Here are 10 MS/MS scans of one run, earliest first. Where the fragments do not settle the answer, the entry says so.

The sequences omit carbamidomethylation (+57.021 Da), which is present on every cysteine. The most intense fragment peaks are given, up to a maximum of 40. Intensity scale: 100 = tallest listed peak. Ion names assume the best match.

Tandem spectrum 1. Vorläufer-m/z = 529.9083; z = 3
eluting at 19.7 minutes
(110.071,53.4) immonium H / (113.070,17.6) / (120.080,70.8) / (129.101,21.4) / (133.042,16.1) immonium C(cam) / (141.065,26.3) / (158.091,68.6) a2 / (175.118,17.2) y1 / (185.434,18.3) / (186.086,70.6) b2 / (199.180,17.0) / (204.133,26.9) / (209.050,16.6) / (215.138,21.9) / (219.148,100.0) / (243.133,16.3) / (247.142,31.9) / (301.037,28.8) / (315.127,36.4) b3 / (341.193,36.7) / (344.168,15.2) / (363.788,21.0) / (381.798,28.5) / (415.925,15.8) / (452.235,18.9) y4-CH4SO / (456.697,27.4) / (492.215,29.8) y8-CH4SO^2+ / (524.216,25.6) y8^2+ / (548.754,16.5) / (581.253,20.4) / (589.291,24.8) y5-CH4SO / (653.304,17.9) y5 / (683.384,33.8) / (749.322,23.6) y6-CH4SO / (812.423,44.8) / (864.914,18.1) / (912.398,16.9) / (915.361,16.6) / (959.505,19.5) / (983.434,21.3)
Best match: NAEIIAYCHHGM(ox)R [0.90]
Modified residues: oxidation on M12; Backbone bonds with an ion: 5 of 12

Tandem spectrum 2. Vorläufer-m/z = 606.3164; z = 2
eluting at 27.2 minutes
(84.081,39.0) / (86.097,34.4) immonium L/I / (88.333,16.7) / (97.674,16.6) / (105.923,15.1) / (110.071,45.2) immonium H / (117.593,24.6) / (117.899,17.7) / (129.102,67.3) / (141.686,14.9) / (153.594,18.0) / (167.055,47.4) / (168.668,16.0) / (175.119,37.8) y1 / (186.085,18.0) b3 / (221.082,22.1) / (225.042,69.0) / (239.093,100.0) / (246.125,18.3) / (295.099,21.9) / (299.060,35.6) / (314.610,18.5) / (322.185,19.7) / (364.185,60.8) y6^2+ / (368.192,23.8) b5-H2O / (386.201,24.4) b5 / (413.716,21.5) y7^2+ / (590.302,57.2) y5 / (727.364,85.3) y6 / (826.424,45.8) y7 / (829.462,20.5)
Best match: GGASLVHGVQMR [0.90]
Modified residues: none; Backbone bonds with an ion: 5 of 11

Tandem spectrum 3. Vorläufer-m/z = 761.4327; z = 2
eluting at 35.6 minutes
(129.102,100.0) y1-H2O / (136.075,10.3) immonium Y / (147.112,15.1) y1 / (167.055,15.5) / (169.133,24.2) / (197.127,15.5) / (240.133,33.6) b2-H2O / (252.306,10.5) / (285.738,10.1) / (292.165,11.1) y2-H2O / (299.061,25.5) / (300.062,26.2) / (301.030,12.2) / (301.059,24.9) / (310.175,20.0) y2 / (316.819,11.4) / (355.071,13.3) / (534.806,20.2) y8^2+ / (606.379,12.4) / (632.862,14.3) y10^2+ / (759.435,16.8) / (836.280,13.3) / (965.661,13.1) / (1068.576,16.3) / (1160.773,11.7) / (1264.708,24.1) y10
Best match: KEPVKEQIFLYK [0.90]
Modified residues: none; Backbone bonds with an ion: 4 of 11

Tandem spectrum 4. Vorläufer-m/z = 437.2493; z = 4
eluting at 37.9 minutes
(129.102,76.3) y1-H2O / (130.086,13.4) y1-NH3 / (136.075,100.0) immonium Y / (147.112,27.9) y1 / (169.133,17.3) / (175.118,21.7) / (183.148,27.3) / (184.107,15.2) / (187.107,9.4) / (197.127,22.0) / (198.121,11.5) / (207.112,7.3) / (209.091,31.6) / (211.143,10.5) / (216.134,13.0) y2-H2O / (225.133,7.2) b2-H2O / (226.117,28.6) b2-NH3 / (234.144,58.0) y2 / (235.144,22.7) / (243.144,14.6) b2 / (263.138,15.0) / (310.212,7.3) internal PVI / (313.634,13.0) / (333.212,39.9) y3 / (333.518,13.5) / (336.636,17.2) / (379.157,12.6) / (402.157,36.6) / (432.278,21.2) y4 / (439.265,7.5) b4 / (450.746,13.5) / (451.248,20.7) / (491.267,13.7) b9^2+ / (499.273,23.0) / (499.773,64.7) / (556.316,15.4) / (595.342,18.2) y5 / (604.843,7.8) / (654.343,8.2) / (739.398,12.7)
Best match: NKPVIGKEDVAYVVSK [0.99]
Modified residues: none; Backbone bonds with an ion: 8 of 15

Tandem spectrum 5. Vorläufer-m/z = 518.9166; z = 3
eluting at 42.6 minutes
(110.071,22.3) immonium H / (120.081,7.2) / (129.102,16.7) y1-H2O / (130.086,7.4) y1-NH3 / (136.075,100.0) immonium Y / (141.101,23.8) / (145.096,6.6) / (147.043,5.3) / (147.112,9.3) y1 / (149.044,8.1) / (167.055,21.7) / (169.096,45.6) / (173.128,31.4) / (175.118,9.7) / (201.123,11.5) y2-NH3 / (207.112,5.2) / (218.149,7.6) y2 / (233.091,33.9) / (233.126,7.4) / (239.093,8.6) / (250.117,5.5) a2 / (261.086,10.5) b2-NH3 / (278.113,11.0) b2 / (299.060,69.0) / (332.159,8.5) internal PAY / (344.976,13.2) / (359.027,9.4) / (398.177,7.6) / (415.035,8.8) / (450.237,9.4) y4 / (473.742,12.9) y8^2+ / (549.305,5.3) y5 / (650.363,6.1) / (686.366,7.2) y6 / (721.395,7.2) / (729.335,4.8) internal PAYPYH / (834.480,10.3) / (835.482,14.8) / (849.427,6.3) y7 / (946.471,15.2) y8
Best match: YNPAYPYHVTMAK [0.99]
Modified residues: none; Backbone bonds with an ion: 8 of 12

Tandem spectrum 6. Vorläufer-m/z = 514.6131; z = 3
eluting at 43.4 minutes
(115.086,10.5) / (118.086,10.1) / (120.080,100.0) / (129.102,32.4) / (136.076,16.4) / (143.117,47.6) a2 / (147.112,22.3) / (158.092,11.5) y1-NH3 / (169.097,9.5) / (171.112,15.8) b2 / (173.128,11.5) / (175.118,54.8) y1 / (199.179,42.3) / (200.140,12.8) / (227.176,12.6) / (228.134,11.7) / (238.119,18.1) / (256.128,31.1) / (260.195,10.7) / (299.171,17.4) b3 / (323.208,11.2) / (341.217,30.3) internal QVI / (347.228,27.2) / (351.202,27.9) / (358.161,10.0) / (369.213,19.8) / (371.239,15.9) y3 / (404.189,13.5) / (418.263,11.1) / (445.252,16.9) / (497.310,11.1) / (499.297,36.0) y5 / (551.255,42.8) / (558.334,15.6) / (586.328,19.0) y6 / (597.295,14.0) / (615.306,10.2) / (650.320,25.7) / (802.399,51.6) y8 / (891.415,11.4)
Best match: AVQVISAADTSGAPVR [0.90]
Modified residues: none; Backbone bonds with an ion: 7 of 15
Apparently also in the isolation window: KGQEATFEVFNDR [z=3] - y3 404.189, y4 551.255, b6 615.306, y5 650.320, b8 891.415

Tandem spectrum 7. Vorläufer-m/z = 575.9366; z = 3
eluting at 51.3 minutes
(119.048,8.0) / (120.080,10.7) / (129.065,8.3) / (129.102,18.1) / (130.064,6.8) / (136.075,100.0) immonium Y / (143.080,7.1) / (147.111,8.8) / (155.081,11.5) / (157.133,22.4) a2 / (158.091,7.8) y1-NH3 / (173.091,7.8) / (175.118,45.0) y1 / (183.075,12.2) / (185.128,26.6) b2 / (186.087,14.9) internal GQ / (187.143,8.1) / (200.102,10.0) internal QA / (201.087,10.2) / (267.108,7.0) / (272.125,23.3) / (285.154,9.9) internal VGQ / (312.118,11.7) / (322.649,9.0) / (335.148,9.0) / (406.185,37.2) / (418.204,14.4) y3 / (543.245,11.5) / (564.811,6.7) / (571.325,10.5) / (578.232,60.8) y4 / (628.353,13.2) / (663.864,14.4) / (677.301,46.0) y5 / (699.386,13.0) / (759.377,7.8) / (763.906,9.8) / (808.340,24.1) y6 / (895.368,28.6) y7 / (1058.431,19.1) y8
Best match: LAVGQAQYSMVCNER [0.99]
Modified residues: only the fixed ones; Backbone bonds with an ion: 8 of 14

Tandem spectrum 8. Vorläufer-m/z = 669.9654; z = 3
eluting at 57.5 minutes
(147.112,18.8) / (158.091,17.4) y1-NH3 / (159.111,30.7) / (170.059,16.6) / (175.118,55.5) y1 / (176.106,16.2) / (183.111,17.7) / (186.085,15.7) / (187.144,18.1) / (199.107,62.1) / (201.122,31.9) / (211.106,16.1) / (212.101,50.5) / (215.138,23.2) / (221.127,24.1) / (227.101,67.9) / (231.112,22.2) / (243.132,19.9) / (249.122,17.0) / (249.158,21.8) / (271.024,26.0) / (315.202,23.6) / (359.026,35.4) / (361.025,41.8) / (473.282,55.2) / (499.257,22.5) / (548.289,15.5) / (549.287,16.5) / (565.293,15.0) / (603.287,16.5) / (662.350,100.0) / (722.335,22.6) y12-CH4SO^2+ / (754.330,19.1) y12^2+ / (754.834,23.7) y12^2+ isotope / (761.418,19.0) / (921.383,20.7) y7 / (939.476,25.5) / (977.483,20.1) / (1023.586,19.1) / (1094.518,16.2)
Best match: LGQSDPTM(ox)LQHDMEAYR [0.55]; else none of these [0.45]

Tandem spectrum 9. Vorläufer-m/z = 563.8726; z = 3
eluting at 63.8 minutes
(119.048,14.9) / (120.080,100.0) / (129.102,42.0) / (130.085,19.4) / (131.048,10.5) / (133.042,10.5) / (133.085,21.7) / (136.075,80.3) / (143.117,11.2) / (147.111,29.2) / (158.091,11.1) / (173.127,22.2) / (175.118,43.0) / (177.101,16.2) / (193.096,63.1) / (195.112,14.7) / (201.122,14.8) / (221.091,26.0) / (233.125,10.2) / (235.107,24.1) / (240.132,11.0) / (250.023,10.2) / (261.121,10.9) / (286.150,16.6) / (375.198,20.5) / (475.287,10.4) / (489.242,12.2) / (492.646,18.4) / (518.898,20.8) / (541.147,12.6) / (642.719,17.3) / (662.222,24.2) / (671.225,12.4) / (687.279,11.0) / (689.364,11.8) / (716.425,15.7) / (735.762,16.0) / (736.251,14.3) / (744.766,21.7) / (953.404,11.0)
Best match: no confident match

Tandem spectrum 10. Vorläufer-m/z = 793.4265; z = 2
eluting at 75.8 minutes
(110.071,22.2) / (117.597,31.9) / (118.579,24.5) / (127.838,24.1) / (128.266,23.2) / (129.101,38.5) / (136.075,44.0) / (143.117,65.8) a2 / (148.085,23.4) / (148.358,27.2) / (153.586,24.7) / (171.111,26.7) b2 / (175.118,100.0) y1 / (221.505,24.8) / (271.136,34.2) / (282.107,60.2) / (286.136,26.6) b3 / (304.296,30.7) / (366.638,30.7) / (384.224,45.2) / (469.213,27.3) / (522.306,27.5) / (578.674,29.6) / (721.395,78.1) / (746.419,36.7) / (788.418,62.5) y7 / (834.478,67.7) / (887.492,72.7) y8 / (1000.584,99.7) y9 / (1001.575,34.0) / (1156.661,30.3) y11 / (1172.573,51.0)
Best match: AVDSGGVLVSEVLANR [0.90]
Modified residues: none; Backbone bonds with an ion: 7 of 15

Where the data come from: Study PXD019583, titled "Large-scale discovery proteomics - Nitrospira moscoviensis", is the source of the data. Origin (species): Nitrospira moscoviensis. Experimental condition: run type: fraction series; strain: M-1; genome: NZ_CP011801.1; material: cells; medium: NOB mineral salts medium with nitrite; setting: membrane bioreactor, steady state; extract: soluble protein fraction, high pH reversed-phase fractionated; fraction: high pH fraction 4. The enzyme used for digestion was trypsin. Measurements were performed with Q Exactive as the instrument.